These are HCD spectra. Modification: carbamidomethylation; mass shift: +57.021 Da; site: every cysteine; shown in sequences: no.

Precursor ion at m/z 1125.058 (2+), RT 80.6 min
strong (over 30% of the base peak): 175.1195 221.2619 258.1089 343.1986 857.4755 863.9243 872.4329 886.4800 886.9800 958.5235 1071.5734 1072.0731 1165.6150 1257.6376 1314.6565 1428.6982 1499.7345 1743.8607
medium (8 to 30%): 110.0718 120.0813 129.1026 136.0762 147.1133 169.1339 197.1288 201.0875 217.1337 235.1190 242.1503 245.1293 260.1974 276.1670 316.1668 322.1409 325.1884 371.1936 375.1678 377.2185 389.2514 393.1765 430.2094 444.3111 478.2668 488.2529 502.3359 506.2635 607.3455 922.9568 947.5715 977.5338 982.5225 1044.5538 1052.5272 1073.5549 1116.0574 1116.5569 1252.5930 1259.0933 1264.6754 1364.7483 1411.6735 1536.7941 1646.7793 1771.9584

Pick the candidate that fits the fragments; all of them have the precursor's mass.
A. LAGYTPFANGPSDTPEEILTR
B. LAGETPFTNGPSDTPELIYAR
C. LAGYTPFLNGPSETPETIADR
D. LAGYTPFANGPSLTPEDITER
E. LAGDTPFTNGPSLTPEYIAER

Final answer: A, LAGYTPFANGPSDTPEEILTR. Count the b and y ions that match: 16 for A, 3 for B, 8 for C, 12 for D and 2 for E.

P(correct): 0.99
Fragment annotation: 1743.86 y16, 1314.66 y12, 872.43 y16^2, 1257.64 y11, 1428.70 y13, 857.48 y7, 958.52 y8, 1499.73 y14, 863.92 y16-17^2, 175.12 y1, 136.08 Y immonium, 120.08 F immonium, 1116.56 parent-17^2, 389.25 y3, 488.25 b5-18, 393.18 int(AGYT), 217.13 int(PF-28), 430.21 int(PFAN), 245.13 int(PF), 316.17 int(PFA), 242.15 b3, 322.14 int(GYT), 506.26 b5, 922.96 y17^2, 1411.67 y13-17, 478.27 a5, 276.17 y2, 502.34 y4, 1073.55 y9, 1116.06 parent-18^2